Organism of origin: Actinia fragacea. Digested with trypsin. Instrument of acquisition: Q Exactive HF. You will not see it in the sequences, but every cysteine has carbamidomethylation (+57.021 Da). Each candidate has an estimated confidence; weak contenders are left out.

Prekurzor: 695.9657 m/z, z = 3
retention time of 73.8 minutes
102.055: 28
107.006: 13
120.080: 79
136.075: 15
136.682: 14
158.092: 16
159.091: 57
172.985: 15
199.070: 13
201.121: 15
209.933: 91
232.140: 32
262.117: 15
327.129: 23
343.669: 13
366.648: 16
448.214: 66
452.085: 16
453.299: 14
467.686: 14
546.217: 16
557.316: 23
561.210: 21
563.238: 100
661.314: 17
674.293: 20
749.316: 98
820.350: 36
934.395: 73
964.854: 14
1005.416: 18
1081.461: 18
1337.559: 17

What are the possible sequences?
1) AGSESEIMEAFNAWDSEGR | firm

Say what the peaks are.
y2 232.140 | y4 448.214 | y5 563.238 | y6 749.316 | y7 820.350 | y8 934.395 | y9 1081.461 | b6 561.210 | b7 674.293 | b10 1005.416 | b13 1337.559 | y1-NH3 158.092 | y5-NH3 546.217 | y6-NH3++ 366.648 | b4-H2O 327.129 | internal-FN 262.117 | imm E 102.055 | imm F 120.080 | imm W 159.091

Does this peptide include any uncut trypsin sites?
It has none.

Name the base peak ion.
Peak at m/z 563.238, assigned y5: the last 5 residues (DSEGR), charge 1+.